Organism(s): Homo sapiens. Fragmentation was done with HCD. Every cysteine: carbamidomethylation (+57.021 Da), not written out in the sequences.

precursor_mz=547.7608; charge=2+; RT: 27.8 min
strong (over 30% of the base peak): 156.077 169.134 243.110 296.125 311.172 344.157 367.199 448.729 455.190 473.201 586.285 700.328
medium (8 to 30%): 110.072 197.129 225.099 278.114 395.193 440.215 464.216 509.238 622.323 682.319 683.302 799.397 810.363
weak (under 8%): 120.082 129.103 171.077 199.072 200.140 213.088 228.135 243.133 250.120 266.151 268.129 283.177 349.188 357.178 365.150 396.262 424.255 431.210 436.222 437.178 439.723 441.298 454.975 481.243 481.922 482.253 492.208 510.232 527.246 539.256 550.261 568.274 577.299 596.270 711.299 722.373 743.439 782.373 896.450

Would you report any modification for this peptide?
Yes, it has cyclisation to pyroglutamate on the N-terminus.

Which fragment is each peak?
imm H 110.072
y1 156.077
internal PV-CO 169.134
a2 171.077
internal PV 197.129
b2 199.072
internal NI-CO 200.140
y2-H2O 225.099
internal NI 228.135
y2 243.110
internal IE 243.133
a3 268.129
b3-H2O 278.114
b3 296.125
internal PVN 311.172
y3 344.157
internal NIE 357.178
a4 367.199
b4 395.193
internal PVNI 424.255
y8-H2O^2 439.723
y8-NH3^2 440.215
y8^2 448.729
y4-H2O 455.190
y4 473.201
a5 481.243
b5-NH3 492.208
b5 509.238
y5-H2O 568.274
y5 586.285
b6 622.323
y6-H2O 682.319
y6-NH3 683.302
y6 700.328
y7-NH3 782.373
y7 799.397
y8 896.450

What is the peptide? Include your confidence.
{"(-17.03)-QSPVNIETSH": "99%"}

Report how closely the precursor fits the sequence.
Against the calculated m/z of 547.7593, the error is +2.8 ppm.